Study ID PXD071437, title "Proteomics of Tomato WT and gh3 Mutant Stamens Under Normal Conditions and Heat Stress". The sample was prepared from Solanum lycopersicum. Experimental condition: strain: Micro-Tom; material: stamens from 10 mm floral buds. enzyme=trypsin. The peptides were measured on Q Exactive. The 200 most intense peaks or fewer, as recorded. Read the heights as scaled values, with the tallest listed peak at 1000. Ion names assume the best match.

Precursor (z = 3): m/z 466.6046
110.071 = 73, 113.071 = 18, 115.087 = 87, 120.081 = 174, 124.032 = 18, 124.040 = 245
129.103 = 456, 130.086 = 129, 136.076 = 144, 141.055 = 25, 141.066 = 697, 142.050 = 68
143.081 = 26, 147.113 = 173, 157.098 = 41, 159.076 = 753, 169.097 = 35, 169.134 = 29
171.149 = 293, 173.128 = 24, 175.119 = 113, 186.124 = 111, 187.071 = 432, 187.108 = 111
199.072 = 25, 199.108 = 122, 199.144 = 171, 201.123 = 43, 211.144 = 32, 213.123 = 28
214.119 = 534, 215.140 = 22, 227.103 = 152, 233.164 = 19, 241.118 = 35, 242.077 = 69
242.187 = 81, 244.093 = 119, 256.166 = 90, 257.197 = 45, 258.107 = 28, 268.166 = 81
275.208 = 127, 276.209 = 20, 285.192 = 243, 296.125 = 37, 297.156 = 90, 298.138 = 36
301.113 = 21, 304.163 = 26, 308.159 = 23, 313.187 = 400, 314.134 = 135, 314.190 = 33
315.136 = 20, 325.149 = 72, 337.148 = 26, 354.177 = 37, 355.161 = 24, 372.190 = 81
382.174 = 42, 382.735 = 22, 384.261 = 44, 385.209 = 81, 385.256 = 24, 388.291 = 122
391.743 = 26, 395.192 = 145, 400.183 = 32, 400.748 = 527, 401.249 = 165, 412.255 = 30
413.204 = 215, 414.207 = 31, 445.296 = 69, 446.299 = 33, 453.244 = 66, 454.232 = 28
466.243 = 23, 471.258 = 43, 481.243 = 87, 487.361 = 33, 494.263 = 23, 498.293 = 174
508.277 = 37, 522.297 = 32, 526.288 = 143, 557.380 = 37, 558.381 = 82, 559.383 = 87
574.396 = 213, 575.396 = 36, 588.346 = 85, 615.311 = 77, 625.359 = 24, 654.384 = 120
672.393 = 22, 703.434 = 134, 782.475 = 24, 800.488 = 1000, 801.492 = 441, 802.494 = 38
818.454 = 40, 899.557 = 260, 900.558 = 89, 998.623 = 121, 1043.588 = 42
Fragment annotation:
ion	m/z
y1 +K	147.113
y2 +K	275.208
y3 +L	388.291
y4 +V	487.361
y5 +S	574.396
y6 +E	703.434
y7 +P	800.488
y7^2	400.748
y8 +V	899.557
y9 +V	998.623
b2 +GE	187.071
b3 +G	244.093
b4 +G	301.113
b5 +V	400.183
y1-18	129.103
y1-17	130.086
y2-18	257.197
y7-18	782.475
y7-18^2	391.743
b5-18	382.174
b6-18	481.243
a2	159.076
a5	372.190
internal GGV	214.119
internal GVV	256.166
internal PES-18	296.125
internal GGVV	313.187
internal PES	314.134
internal VPES	413.204
internal PESVL	526.288
internal PESVLK	654.384
y2+i	276.209
internal GGVV+i	314.190
internal PES+i	315.136
y7^2+i	401.249
internal VPES+i	414.207
y5+i	575.396
y7+i	801.492
y7+2i	802.494
y8+i	900.558
Possible peptides:
#1 GEGGVVVPESVLKK	99%
Mods: none | Share of listed intensity explained: 59% | Backbone bonds with an ion: 12 of 13 | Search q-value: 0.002 | From protein: 4-coumarate--CoA ligase (A0A3Q7H4X3) | Position in protein: 534-547 | Specificity: one end was not made by the enzyme | Residues the ladder does not order: G1-E2